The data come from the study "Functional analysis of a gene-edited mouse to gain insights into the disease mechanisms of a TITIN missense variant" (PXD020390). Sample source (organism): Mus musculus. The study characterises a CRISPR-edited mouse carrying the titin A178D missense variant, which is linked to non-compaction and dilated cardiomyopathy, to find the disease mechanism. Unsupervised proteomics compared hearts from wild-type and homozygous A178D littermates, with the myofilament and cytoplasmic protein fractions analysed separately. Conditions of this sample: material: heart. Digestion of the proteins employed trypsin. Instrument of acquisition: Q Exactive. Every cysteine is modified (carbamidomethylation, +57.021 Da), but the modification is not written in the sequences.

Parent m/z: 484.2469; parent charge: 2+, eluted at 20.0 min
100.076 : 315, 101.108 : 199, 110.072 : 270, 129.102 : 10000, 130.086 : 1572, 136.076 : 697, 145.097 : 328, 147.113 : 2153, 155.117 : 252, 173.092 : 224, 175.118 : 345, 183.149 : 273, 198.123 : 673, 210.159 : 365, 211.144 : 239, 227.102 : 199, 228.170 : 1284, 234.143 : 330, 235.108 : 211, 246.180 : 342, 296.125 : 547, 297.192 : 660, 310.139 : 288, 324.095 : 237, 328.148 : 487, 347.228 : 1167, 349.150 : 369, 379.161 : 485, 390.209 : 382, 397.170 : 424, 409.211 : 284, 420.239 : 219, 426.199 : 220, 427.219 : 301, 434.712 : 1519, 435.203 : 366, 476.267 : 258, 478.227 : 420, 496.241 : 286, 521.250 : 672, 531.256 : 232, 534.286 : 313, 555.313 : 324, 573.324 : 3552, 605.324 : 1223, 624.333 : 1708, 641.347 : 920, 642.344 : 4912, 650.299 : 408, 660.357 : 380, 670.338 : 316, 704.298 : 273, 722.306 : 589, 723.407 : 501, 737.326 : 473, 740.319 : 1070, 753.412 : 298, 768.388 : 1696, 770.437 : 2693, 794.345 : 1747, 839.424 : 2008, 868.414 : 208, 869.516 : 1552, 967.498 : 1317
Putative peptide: VKS(ph)PETVK
Probability: 99%
Could also be: none close
PTMs: phosphorylation on S3
Matched intensity: 63%
Protein: Titin (Ttn, A2ASS6)
Protein's organism: Mus musculus
Measured neutral mass: 966.479 Da
Fragment assignments:
y(1)-H2O 129.102
y(6)-H3PO4 642.344
y(5) 573.324
y(7)-H3PO4 770.437
y(1) 147.113
b(6)-H3PO4 624.333
y(1)-NH3 130.086
y(7)++ 434.712
b(2) 228.170
y(3) 347.228
y(6) 740.319
b(3)-H3PO4 297.192
b(6) 722.306
b(7)-H3PO4 723.407
internal-PET 328.148
b(2)-H2O 210.159
y(2) 246.180
y(5)-H2O 555.313
internal-PETV 427.219
internal-PET-H2O 310.139
b(6)-H2O 704.298
y(4) 476.267
b(2)-NH3 211.144
y(7)-NH3++ 426.199
y(7) 868.414
K immonium 101.108
internal-PE 227.102